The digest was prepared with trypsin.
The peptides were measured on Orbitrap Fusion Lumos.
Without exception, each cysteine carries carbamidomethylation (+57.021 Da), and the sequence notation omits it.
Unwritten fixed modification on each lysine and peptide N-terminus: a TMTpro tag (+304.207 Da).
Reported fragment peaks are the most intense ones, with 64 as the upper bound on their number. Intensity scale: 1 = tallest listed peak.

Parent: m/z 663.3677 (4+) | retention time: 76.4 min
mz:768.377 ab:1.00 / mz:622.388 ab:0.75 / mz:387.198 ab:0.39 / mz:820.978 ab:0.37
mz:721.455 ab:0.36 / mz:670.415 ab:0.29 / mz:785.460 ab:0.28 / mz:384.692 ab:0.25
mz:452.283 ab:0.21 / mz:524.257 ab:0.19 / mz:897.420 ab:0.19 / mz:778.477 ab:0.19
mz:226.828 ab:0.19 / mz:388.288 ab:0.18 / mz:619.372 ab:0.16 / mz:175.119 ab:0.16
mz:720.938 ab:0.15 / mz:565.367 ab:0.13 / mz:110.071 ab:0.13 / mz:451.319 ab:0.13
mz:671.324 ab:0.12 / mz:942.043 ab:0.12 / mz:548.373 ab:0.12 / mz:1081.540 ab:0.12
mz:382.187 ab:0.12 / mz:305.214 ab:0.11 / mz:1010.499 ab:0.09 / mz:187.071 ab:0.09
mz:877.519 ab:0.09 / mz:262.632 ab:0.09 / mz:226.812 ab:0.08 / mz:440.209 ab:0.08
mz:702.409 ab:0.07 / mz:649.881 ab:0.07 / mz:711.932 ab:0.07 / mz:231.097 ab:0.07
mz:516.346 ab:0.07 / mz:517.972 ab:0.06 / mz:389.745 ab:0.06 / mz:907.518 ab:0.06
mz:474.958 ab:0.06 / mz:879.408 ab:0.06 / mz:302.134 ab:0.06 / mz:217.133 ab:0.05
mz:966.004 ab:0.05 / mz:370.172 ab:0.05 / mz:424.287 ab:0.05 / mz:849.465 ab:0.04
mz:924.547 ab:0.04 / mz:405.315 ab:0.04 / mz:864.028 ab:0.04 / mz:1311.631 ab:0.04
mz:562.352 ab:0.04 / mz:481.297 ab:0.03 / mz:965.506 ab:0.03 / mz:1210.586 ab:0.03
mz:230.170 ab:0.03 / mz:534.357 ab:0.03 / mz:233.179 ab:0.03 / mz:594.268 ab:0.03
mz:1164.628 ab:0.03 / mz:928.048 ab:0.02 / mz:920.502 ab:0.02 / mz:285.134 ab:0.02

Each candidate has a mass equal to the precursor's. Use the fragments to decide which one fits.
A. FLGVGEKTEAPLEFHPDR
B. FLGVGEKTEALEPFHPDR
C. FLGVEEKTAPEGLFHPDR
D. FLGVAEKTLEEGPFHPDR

Candidate B: FLGVGEKTEALEPFHPDR. Match counts for b and y ions: 20 for A, 25 for B, 10 for C and 13 for D.

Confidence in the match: very strong
Peak identities:
| m/z | ion |
|---|---|
| 110.07 | H immonium |
| 175.12 | y1 |
| 187.07 | internal-GE |
| 231.10 | internal-TE |
| 262.63 | y4++ |
| 285.13 | internal-FH |
| 302.13 | internal-TEA |
| 305.21 | intact tag |
| 370.17 | y3-NH3 |
| 382.19 | internal-PFH |
| 384.69 | y6++ |
| 387.20 | y3 |
| 424.29 | a1 |
| 440.21 | y7-H2O++ |
| 452.28 | b1 |
| 516.35 | internal-KT-H2O |
| 524.26 | y4 |
| 534.36 | internal-KT |
| 562.35 | internal-EK |
| 565.37 | b2 |
| 594.27 | internal-PFHPD |
| 619.37 | internal-GEK |
| 622.39 | b3 |
| 670.42 | b7++ |
| 671.32 | y5 |
| 711.93 | b8-H2O++ |
| 720.94 | b8++ |
| 721.46 | b4 |
| 768.38 | y6 |
| 778.48 | b5 |
| 785.46 | b9++ |
| 820.98 | b10++ |
| 877.52 | b11++ |
| 879.41 | y7-H2O |
| 897.42 | y7 |
| 907.52 | b6 |
| 942.04 | b12++ |
| 965.51 | y14++ |
| 966.00 | y14++ M+1 |
| 1010.50 | y8 |
| 1081.54 | y9 |
| 1210.59 | y10 |
| 1311.63 | y11 |